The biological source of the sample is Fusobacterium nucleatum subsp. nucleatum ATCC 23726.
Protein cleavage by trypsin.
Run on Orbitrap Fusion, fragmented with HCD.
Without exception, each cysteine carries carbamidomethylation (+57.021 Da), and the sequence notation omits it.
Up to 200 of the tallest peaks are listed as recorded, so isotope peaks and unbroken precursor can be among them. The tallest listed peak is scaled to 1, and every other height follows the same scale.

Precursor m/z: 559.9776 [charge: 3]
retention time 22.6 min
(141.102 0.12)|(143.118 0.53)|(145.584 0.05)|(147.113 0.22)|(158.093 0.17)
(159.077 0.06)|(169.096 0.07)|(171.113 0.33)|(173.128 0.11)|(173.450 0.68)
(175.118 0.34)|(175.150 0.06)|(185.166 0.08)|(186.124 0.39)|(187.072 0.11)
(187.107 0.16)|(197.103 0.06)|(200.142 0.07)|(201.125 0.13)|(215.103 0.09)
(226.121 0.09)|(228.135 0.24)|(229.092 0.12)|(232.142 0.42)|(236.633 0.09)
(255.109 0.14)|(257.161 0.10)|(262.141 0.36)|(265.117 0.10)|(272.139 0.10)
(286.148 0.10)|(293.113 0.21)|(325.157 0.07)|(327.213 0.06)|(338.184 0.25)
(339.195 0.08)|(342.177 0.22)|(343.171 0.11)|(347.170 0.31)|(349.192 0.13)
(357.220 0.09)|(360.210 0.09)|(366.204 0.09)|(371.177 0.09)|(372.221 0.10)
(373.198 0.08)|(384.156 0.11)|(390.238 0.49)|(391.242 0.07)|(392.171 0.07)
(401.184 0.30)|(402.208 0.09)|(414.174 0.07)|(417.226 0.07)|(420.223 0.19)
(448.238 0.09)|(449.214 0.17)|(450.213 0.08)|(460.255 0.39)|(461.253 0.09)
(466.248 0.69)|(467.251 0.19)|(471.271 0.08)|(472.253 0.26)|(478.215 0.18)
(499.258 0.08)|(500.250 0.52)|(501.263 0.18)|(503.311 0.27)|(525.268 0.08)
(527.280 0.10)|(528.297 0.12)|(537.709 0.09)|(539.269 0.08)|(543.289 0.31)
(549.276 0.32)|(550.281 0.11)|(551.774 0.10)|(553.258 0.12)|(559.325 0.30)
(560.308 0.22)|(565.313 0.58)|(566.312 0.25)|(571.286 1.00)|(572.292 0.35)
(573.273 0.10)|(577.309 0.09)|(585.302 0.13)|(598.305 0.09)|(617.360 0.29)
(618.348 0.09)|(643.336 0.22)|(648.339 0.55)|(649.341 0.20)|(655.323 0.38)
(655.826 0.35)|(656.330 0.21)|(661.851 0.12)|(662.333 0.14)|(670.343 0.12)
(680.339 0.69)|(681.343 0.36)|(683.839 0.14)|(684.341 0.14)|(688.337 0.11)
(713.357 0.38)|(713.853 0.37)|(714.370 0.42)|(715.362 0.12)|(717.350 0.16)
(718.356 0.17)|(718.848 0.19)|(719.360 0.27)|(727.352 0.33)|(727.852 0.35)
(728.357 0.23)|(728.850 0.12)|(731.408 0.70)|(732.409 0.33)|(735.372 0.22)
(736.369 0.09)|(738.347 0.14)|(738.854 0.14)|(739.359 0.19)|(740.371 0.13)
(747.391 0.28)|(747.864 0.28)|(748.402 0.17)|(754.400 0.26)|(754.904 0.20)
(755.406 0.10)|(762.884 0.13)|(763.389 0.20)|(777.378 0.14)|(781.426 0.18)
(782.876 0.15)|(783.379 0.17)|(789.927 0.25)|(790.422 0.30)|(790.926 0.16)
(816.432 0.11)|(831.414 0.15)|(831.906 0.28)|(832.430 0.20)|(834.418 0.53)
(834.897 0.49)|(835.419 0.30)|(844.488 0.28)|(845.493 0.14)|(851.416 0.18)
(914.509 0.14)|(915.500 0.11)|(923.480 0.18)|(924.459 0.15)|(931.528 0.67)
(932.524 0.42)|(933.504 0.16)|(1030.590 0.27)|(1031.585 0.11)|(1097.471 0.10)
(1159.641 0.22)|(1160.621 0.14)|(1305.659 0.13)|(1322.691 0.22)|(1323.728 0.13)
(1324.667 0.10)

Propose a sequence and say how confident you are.
* VAGKYEVSLNNIKDK (prob. 0.99)

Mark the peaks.
147.113 = y1 | 262.141 = y2 | 390.238 = y3 | 503.311 = y4 | 617.360 = y5 | 731.408 = y6 | 366.204 = y6^2+ | 844.488 = y7 | 931.528 = y8 | 1030.590 = y9 | 1159.641 = y10 | 1322.691 = y11 | 661.851 = y11^2+ | 754.400 = y13^2+ | 789.927 = y14^2+ | 171.113 = b2 | 228.135 = b3 | 648.339 = b6 | 747.391 = b7 | 372.221 = y3-18 | 187.107 = y3-17^2+ | 714.370 = y6-17 | 914.509 = y8-17 | 1305.659 = y11-17 | 781.426 = y14-17^2+ | 816.432 = b8-18 | 143.118 = a2 | 200.142 = a3 | 257.161 = internal AGK | 342.177 = internal LNN | 420.223 = internal AGKY | 391.242 = y3 isotope | 649.341 = b6 isotope | 732.409 = y6 isotope | 754.904 = y13^2+ isotope | 755.406 = y13^2+ 2nd isotope | 790.422 = y14^2+ isotope | 790.926 = y14^2+ 2nd isotope | 845.493 = y7 isotope | 932.524 = y8 isotope | 1031.585 = y9 isotope